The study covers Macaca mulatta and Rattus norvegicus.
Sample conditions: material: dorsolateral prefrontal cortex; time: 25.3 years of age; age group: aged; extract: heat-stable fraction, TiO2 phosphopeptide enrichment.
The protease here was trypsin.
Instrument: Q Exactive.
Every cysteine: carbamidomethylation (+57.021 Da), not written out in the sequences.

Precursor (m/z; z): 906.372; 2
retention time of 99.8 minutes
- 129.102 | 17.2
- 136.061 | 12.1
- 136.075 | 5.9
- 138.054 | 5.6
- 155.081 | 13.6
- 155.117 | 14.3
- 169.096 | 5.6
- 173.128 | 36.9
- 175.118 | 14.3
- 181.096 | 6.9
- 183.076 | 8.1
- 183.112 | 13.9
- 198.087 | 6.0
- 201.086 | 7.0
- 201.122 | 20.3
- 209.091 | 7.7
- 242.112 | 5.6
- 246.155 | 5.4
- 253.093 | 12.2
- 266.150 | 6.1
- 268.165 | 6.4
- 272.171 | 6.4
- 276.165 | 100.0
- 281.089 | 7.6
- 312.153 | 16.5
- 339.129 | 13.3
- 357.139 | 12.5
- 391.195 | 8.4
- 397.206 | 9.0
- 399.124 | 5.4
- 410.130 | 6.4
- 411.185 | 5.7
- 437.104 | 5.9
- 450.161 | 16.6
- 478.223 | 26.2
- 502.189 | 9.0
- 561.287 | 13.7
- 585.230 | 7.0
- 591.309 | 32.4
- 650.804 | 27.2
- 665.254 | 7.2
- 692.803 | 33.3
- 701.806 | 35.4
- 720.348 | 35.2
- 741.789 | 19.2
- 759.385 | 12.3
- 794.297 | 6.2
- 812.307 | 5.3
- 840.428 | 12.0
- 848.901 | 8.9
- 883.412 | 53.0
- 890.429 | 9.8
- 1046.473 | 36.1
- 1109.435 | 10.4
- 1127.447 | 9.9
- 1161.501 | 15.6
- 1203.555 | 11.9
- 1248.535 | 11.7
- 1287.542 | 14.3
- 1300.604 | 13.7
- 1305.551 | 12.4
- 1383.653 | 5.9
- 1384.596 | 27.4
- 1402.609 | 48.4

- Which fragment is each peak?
  175.118 is y1 +R, 276.165 is y2 +T, 391.195 is y3 +D, 478.223 is y4 +S, 591.309 is y5 +L, 720.348 is y6 +E, 883.412 is y7 +Y, 1046.473 is y8 +Y, 1161.501 is y9 +D, 1248.535 is y10 +S, 1305.551 is y11 +G, 1402.609 is y12 +P, 701.806 is y12++, 281.089 is b2 +S[Phospho]I, 410.130 is b3 +E, 1287.542 is y11-H2O, 1384.596 is y12-H2O, 692.803 is y12-H2O++, 183.112 is b2-H3PO4, 312.153 is b3-H3PO4, 253.093 is a2, 155.081 is int PG, 173.128 is int LS-CO, 201.122 is int LS, 242.112 is int PGS, 357.139 is int PGSD, 397.206 is int IEPG, 136.075 is imm(Y)

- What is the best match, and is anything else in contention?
  1. S[Phospho]IEPGSDYYELSDTR, very strong

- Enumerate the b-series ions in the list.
  b2 and b3.